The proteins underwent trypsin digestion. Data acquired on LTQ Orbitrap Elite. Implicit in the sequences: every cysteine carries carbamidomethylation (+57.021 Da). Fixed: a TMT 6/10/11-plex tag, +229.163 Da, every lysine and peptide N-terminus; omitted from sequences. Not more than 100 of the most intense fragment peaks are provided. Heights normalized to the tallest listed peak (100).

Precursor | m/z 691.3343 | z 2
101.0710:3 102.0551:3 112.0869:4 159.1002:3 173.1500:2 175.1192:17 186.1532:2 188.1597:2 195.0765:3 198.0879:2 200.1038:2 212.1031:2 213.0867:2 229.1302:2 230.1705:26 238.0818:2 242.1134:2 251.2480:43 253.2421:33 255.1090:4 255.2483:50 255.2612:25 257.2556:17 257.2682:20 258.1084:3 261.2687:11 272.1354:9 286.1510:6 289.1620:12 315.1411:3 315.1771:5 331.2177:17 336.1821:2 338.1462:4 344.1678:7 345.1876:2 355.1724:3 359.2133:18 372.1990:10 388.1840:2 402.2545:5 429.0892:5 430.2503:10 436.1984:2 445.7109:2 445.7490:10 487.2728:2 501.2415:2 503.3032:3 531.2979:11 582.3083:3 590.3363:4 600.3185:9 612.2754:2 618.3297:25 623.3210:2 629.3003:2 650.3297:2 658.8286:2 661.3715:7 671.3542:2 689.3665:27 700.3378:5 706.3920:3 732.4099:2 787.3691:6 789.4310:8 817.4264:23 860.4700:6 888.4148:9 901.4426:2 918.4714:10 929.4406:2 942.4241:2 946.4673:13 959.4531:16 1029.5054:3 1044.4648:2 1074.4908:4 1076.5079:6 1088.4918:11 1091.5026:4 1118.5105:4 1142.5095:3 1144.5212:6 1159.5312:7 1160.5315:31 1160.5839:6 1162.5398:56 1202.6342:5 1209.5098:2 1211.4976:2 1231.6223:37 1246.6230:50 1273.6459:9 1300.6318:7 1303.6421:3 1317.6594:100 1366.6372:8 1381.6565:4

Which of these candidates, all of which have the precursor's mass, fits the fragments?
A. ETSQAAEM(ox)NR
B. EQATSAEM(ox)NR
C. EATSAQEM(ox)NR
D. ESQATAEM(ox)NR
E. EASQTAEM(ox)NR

Option: C; peptide: EATSAQEM(ox)NR.

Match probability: 0.99
Marked peaks:
  101.0710 imm Q
  102.0551 imm E
  112.0869 imm R-NH3
  175.1192 y1
  230.1705 tag ion
  272.1354 y2-NH3
  289.1620 y2
  331.2177 a1
  338.1462 y5-H2O²⁺
  359.2133 b1
  372.1990 y3-CH4SO
  388.1840 internal TSAQ
  402.2545 a2
  430.2503 b2
  436.1984 y3
  501.2415 y4-CH4SO
  503.3032 a3
  531.2979 b3
  590.3363 a4
  600.3185 b4-H2O
  618.3297 b4
  629.3003 y5-CH4SO
  661.3715 a5
  671.3542 b5-H2O
  689.3665 b5
  700.3378 y6-CH4SO
  787.3691 y7-CH4SO
  789.4310 a6
  817.4264 b6
  888.4148 y8-CH4SO
  918.4714 a7
  929.4406 b7-NH3
  946.4673 b7
  959.4531 y9-CH4SO
  1029.5054 b8-CH4SO
  1381.6565 precursor